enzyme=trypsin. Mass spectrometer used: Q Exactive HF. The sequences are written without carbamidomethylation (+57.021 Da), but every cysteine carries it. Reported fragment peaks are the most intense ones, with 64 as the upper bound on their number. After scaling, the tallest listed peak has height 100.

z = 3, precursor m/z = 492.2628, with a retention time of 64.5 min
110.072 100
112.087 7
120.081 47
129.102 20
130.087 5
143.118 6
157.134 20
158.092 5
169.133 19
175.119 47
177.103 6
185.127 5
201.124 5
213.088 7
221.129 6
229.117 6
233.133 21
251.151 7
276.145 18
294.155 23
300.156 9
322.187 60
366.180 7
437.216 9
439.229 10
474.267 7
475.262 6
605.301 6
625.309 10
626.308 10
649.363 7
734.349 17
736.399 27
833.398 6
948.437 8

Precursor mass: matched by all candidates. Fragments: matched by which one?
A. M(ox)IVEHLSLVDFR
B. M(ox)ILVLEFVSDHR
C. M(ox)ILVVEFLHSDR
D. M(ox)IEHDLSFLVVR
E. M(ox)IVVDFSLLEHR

Option A: M(ox)IVEHLSLVDFR. Compare the matched b and y ions: 5 for A, 1 for B, 1 for C, 1 for D and 1 for E.

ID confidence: 99%
Ion assignments: y1 (175.119), y2 (322.187), y3 (437.216), y5 (649.363), y6 (736.399), y1-NH3 (158.092), a2 (233.133), internal LS (201.124), internal VE (229.117), internal HL (251.151), internal VEH (366.180), imm(H) (110.072), imm(R-NH3) (112.087), imm(F) (120.081)